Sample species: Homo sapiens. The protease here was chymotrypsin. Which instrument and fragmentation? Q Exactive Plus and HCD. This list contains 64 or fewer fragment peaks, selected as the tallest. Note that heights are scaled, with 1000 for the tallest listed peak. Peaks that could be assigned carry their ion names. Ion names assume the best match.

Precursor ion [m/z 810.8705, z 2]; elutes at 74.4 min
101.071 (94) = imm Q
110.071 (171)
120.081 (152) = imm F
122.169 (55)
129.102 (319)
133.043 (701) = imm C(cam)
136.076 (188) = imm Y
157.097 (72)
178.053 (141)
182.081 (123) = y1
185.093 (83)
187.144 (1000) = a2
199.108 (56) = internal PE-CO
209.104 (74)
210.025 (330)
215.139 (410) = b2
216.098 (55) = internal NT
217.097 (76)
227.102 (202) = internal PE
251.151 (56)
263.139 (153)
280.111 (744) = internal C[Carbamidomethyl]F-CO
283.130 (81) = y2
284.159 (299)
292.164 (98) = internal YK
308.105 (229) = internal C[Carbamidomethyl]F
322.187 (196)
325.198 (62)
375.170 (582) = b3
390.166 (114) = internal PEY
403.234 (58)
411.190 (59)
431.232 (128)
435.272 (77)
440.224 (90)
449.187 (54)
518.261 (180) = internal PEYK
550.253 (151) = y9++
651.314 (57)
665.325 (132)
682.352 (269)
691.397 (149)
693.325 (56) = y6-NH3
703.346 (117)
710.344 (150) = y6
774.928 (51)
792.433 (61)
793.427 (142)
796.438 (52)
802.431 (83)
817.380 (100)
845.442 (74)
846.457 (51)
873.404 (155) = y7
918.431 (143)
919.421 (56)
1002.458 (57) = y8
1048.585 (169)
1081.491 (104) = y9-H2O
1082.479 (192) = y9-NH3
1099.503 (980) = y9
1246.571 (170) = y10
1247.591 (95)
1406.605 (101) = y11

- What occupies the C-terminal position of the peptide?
  Tyrosine, written Y.

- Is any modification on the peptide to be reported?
  Yes. Present: carbamidomethylation on C3.

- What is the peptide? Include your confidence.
  TIC[Carbamidomethyl]FPEYKGQNTY
ID confidence: very strong

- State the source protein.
  Guanine nucleotide-binding protein G(z) subunit alpha (GNAZ, P19086), residues 285 to 297.

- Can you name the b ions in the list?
  b2 and b3.